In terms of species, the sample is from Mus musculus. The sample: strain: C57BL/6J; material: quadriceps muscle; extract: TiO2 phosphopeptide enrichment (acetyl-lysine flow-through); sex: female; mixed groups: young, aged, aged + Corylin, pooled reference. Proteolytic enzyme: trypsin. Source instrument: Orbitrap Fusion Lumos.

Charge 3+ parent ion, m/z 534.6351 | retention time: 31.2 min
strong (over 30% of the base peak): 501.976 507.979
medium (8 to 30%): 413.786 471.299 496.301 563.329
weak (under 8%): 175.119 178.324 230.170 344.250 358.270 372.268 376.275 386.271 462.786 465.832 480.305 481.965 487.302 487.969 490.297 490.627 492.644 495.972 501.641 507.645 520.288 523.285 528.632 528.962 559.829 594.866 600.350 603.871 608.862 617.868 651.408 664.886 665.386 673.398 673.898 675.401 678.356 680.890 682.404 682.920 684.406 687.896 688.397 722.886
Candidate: (+229.16)-RK(+229.16)T(+79.97)DQFLR (firm)
Precursor error: -1.3 ppm
Share of listed intensity explained: 53%
Organism: Mus musculus
Measured neutral mass: 1600.883 Da
Order not shown by the fragments: Q5-L7
Fragment assignments:
- 175.119: y1+
- 563.329: y4+
- 678.356: y5+
- 386.271: b1+
- 372.268: b2++
- 520.288: b4++
- 559.829: y7-H3PO4++
- 413.786: b3-H3PO4++
- 471.299: b4-H3PO4++
- 608.862: b6-H3PO4++
- 501.976: p-H3PO4+++
- 528.632: p-H2O+++
- 528.962: p-NH3+++
- 230.170: whole tag